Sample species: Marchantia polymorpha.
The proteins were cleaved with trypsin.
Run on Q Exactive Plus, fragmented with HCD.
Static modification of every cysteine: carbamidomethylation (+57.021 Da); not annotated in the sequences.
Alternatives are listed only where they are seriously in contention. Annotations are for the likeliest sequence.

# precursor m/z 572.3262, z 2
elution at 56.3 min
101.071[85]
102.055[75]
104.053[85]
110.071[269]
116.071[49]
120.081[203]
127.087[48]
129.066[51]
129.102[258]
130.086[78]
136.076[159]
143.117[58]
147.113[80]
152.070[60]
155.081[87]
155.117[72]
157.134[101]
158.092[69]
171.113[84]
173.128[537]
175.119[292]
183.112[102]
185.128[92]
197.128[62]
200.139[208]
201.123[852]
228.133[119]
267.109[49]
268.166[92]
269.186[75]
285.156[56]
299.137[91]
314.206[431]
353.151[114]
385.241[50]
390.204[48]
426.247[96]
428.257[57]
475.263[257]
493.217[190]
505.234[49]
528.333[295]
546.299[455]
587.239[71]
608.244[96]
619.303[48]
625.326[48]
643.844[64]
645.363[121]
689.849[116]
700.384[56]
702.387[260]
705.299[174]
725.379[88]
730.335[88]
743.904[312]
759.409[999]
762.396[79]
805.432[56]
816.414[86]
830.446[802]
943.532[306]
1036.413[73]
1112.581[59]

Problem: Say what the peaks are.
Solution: [(175.12, "y1"), (475.26, "y5"), (546.30, "y6"), (645.36, "y7"), (702.39, "y8"), (759.41, "y9"), (830.45, "y10"), (943.53, "y11"), (201.12, "b2"), (314.21, "b3"), (385.24, "b4"), (158.09, "y1-17"), (183.11, "b2-18"), (173.13, "a2"), (101.07, "internal AG-28"), (129.07, "internal AG"), (143.12, "internal VA-28"), (157.13, "internal LA-28"), (171.11, "internal VA"), (185.13, "internal LA"), (228.13, "internal GVA"), (285.16, "internal AGGV")]

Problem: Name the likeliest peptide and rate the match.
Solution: SLLAGGVAGGVSR 99%

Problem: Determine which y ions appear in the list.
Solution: y1, y5, y6, y7, y8, y9, y10 and y11.